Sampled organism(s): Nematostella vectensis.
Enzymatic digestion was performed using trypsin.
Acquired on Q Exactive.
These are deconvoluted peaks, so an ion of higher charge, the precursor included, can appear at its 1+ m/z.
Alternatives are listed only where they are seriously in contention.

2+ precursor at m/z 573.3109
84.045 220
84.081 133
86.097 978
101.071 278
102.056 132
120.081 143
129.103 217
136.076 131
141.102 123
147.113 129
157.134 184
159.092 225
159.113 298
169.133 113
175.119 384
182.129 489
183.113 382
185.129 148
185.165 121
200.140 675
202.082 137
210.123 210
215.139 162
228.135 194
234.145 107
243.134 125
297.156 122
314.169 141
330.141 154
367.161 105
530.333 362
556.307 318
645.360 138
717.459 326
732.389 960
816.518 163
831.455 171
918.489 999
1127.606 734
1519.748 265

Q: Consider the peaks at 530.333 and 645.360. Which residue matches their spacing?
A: The match is aspartate (D): gap 115.027, residue mass 115.027.

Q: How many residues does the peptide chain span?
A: Number of residues: 10.

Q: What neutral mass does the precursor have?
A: From (m/z − 1.00728) × 2 we get 1144.607 Da.

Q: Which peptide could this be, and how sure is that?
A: QVSVSDELLR, 99%

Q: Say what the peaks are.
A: 84.045 is imm E-H2O | 86.097 is imm L/I | 101.071 is a1 | 102.056 is imm E | 175.119 is y1 | 200.140 is a2 | 210.123 is b2-H2O | 215.139 is internal-EL-CO | 228.135 is b2 | 243.134 is internal-EL | 297.156 is b3-H2O | 530.333 is y4 | 645.360 is y5 | 732.389 is y6 | 831.455 is y7 | 918.489 is y8

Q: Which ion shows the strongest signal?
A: That's y8 at m/z 918.489, in other words the last 8 residues (SVSDELLR), charge 1+.

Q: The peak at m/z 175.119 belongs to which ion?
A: m/z 175.119 is assigned as y1, that is, the last residue (R), charge 1+.

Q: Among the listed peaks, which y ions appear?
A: y1, y4, y5, y6, y7 and y8.

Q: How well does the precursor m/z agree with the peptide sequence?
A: The mass error is -1.4 ppm, as the calculated m/z is 573.3117.